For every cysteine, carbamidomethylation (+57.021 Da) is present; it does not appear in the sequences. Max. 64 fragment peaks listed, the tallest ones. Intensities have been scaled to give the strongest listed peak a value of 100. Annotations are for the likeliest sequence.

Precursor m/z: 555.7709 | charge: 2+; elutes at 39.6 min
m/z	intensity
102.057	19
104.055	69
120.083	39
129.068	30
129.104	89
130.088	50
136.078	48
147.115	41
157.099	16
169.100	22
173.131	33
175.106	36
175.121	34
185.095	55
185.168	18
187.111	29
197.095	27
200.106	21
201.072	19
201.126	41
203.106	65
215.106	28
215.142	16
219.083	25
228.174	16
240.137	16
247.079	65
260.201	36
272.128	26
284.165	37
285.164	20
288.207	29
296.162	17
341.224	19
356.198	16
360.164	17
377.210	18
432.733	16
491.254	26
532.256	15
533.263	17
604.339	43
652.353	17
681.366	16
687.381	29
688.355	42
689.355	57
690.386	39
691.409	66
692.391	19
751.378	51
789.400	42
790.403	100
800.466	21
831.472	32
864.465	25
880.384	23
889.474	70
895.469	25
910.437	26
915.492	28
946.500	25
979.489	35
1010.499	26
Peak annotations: 102.057 imm E | 104.055 imm M | 129.104 y1-H2O | 130.088 y1-NH3 | 147.115 y1 | 219.083 a2 | 247.079 b2 | 360.164 b3 | 377.210 y3 | 432.733 y7(2+) | 491.254 y4 | 604.339 y5 | 687.381 y6-CH4SO | 751.378 y6 | 800.466 y7-CH4SO | 864.465 y7 | 915.492 y8-CH4SO | 979.489 y8
Best hit: MDIM(ox)LNTEK
Posterior probability: 99%
PTMs: oxidation on M4; Theoretical neutral mass: 1109.5097 Da; Error: +15.8 ppm; Bond coverage: 7 of 8; Taxon: Carnobacterium divergens; Neutral mass: 1109.527 Da; Order taken from the database: T7-E8

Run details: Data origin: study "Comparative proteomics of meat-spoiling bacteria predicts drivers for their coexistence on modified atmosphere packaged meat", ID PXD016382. Sample conditions: material: bacterial cells; medium: meat simulation medium; time: exponential growth phase. Proteolysis was carried out with trypsin. Fragmentation: HCD; instrument: Q Exactive HF-X.